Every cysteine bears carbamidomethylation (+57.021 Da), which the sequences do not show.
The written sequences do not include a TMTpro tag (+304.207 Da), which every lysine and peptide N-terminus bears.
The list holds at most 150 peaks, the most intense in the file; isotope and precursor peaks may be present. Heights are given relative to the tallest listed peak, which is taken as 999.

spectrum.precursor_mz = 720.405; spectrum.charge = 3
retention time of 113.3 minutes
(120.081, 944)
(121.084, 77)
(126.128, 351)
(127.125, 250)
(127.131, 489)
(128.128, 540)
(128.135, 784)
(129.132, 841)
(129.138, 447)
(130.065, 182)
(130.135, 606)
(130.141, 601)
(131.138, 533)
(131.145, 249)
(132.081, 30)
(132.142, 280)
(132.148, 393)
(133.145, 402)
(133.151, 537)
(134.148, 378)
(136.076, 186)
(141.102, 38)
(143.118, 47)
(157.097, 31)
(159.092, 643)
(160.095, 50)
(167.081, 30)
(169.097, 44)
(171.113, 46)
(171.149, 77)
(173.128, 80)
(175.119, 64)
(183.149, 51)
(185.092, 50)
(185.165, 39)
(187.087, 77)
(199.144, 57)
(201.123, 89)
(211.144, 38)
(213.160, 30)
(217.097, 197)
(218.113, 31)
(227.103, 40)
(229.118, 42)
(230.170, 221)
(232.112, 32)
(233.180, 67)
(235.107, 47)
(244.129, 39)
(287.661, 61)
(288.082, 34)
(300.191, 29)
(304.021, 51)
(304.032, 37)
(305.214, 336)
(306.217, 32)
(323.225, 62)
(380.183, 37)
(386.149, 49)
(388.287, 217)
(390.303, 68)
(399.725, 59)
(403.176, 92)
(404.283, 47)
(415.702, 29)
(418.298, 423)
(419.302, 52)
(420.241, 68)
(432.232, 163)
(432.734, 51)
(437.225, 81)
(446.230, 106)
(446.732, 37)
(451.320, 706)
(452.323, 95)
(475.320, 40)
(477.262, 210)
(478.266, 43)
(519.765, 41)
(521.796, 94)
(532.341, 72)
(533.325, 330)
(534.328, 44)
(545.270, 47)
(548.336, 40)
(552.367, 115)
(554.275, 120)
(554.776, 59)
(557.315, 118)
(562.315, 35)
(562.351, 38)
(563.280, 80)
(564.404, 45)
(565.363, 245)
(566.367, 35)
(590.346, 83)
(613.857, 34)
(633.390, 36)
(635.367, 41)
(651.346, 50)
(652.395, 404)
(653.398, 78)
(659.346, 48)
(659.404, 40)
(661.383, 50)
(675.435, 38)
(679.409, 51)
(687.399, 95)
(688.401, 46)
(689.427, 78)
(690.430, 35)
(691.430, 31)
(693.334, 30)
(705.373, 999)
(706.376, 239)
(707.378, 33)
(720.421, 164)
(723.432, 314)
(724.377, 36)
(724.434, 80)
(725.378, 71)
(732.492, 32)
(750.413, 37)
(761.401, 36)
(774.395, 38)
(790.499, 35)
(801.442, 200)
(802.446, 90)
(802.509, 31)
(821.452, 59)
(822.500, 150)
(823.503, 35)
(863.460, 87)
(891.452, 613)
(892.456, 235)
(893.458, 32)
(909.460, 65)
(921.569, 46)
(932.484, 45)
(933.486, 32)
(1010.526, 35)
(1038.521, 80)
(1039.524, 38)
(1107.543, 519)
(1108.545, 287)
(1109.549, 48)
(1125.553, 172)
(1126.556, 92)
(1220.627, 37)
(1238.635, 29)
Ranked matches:
#1 LN[Deamidated]GDWFSIVVASNK, 0.98
Modified residues: deamidation on N2; Calculated monoisotopic mass: 2158.1920 Da; Matched intensity: 77%; Backbone bonds with an ion: 13 of 13; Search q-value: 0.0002; Precursor neutral mass: 2158.193 Da
Peak assignments: 451.320 [y1] | 565.363 [y2] | 652.395 [y3] | 723.432 [y4] | 822.500 [y5] | 921.569 [y6] | 418.298 [b1] | 533.325 [b2] | 590.346 [b3] | 705.373 [b4] | 891.452 [b5] | 1038.521 [b6] | 1125.553 [b7] | 1238.635 [b8] | 548.336 [y2-NH3] | 635.367 [y3-NH3] | 1107.543 [b7-H2O] | 1220.627 [b8-H2O] | 390.303 [a1] | 562.351 [a3] | 863.460 [a5] | 1010.526 [a6] | 143.118 [int(VA-CO)] | 171.113 [int(VA)] | 171.149 [int(VV-CO)] | 173.128 [int(SI-CO)] | 185.165 [int(IV-CO)] | 199.144 [int(VV)] | 201.123 [int(SI)] | 213.160 [int(IV)] | 217.097 [int(FS-H2O)] | 235.107 [int(FS)] | 288.082 [int(N[Deamidated]GD)] | 300.191 [int(SIV)] | 120.081 [imm(F)] | 159.092 [imm(W)] | 305.214 [cleaved tag] | 126.128 [reporter] | 127.125 [reporter] | 127.131 [reporter] | 128.128 [reporter] | 128.135 [reporter] | 129.132 [reporter] | 129.138 [reporter] | 130.135 [reporter] | 130.141 [reporter] | 131.138 [reporter] | 131.145 [reporter] | 132.142 [reporter] | 132.148 [reporter] | 133.145 [reporter] | 133.151 [reporter] | 134.148 [reporter] | 121.084 [imm(F)+i] | 160.095 [imm(W)+i] | 306.217 [cleaved tag+i] | 419.302 [b1+i] | 452.323 [y1+i] | 534.328 [b2+i] | 566.367 [y2+i] | 653.398 [y3+i] | 706.376 [b4+i] | 707.378 [b4+2i] | 724.434 [y4+i] | 823.503 [y5+i] | 892.456 [b5+i] | 893.458 [b5+2i] | 1039.524 [b6+i] | 1108.545 [b7-H2O+i] | 1109.549 [b7-H2O+2i] | 1126.556 [b7+i]

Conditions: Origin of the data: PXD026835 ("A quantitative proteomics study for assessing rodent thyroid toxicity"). The sample was obtained from Rattus norvegicus. Experimental condition: strain: Wistar (RjHan:WI), male; material: liver; fraction: 2. Protease for the digest: trypsin. Run on Q Exactive HF, fragmented with HCD.